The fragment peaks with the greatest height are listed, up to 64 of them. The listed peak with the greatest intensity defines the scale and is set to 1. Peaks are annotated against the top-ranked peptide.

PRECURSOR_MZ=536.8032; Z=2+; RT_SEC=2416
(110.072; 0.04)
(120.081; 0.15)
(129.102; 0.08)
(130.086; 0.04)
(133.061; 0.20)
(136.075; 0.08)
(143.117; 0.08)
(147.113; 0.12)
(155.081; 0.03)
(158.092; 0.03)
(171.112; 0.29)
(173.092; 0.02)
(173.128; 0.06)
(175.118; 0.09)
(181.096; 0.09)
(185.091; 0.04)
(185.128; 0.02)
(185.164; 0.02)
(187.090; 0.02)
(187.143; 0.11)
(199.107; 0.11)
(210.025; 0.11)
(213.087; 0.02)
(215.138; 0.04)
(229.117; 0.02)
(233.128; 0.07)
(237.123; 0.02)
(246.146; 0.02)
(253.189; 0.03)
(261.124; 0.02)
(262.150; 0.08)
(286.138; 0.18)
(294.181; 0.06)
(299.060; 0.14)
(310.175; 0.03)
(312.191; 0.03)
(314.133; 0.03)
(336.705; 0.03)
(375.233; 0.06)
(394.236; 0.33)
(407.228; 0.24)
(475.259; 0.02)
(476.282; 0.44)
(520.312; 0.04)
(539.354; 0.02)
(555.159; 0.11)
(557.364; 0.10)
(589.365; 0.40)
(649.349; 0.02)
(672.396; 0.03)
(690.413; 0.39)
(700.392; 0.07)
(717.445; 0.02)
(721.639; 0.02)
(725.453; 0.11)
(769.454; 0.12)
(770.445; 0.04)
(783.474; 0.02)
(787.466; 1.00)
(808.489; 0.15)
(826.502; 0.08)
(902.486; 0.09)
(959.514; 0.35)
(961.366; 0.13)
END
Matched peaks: 787.466 y7 | 476.282 y4 | 589.365 y5 | 690.413 y6 | 959.514 y9 | 394.236 y7²⁺ | 171.112 b2 | 286.138 b3 | 769.454 y7-H2O | 199.107 internal-PT | 187.143 internal-TL-CO | 181.096 internal-PT-H2O | 902.486 y8 | 175.118 y1 | 262.150 y2 | 143.117 a2 | 375.233 y3 | 294.181 internal-PTL-H2O | 185.091 internal-DP-CO | 770.445 y7-NH3 | 215.138 internal-TL | 672.396 y6-H2O | 314.133 internal-DPT | 158.092 y1-NH3 | 336.705 y6-H2O²⁺ | 312.191 internal-PTL | 213.087 internal-DP
Candidate: IGDPTLTISR
Confidence: 0.99
Close rivals: n/a
Mods: none; Monoisotopic mass: 1071.5924 Da; Mass error: -0.5 ppm; Matched intensity: 65%; Bonds covered: 9 of 9

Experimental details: Enzyme: trypsin. MS/MS acquired on Q Exactive.